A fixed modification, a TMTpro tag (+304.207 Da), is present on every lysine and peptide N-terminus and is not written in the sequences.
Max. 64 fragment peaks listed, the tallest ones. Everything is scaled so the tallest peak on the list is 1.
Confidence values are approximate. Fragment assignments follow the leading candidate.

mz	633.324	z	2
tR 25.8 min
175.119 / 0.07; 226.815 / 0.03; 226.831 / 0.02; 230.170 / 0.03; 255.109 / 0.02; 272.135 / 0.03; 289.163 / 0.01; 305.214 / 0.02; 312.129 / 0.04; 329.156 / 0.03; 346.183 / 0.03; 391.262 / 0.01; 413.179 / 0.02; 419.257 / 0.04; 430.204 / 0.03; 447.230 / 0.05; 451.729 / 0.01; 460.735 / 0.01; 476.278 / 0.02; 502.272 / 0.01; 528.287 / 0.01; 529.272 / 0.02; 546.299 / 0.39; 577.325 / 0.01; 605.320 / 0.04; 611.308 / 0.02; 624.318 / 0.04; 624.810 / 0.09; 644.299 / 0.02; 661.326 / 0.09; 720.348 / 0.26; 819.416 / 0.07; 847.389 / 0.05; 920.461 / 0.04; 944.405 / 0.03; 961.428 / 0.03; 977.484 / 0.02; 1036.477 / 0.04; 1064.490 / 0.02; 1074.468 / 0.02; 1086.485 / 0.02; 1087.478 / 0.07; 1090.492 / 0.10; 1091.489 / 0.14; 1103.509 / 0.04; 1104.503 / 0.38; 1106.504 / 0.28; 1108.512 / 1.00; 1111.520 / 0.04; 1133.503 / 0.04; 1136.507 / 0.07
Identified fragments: {"y1": 175.12, "y2-NH3": 272.14, "y2": 289.16, "whole tag": 305.21, "y3-NH3": 329.16, "y3": 346.18, "a1": 391.26, "b1": 419.26, "y4-NH3": 430.20, "y4": 447.23, "b2": 476.28, "y5-H2O": 528.29, "y5-NH3": 529.27, "y5": 546.30, "a3": 577.33, "b3": 605.32, "prec-H2O²⁺": 624.32, "prec-NH3²⁺": 624.81, "y6-NH3": 644.30, "y6": 661.33, "b4": 720.35, "b5": 819.42, "y8": 847.39, "b6": 920.46, "b7": 977.48}
Possible peptides:
- NGEDVTGNR | high
Modifications: only the fixed ones
Bond coverage: 8 of 8
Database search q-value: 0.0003
Protein: Protein RecA (recA, P62212)
Taxon: Bdellovibrio bacteriovorus
Neutral mass: 1264.633 Da

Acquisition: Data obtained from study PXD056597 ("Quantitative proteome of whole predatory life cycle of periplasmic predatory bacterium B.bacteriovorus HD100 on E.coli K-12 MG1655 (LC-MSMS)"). The sample was prepared from Bdellovibrio bacteriovorus HD100. Experimental condition: strain: HD100 and K-12 MG1655; material: cell pellet; genotype: wild type; medium: Ca/HEPES buffer. Digestion was done with trypsin. Source instrument: Orbitrap Fusion Lumos.